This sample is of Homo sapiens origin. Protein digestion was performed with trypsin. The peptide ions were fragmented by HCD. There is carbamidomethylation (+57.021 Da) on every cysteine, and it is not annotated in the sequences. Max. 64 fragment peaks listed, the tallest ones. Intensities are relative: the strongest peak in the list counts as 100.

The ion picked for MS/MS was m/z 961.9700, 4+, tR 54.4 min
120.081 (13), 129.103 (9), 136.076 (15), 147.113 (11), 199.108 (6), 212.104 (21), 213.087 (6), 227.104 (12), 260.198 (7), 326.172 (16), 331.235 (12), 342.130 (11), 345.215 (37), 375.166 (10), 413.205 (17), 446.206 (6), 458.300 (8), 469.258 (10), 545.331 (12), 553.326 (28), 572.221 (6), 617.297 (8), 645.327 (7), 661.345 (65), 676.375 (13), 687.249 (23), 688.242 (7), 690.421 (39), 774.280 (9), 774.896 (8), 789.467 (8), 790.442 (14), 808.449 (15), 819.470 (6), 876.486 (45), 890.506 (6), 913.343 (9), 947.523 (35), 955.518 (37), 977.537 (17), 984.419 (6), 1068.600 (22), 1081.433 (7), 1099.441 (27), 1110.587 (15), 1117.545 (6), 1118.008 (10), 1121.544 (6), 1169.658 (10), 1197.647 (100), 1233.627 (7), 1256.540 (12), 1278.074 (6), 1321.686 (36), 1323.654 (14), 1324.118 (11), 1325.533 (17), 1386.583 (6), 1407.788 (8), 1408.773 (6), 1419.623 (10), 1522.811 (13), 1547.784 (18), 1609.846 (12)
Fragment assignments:
* 120.081 = imm. F
* 129.103 = y1-H2O+
* 136.076 = imm. Y
* 147.113 = y1+
* 260.198 = y2+
* 326.172 = int(PLD)
* 331.235 = y3+
* 342.130 = int(PDE)
* 375.166 = int(PNY)
* 413.205 = int(PLDS)
* 446.206 = int(PNYA)
* 572.221 = int(PDETE)
* 645.327 = int(PASFLE)
* 661.345 = y12++
* 687.249 = int(PDETED)
* 690.421 = y6+
* 819.470 = y7+
* 876.486 = y8+
* 947.523 = y9+
* 1110.587 = y10+
* 1321.686 = y12+
* 1547.784 = y14+
What it could be:
1. (ac)-RGWIPASFLEPLDSPDETEDPEPNYAGEPYVAIK - fairly confident
Modifications: acetylation on the N-terminus
Molecular formula: C175H254N40O58
Theoretical neutral mass: 3843.8156 Da
Bonds covered: 10 of 33
Neutral mass: 3843.851 Da
Order not fixed by the main ion series: R1-D20, P21-E22, P23-N24, P29-V31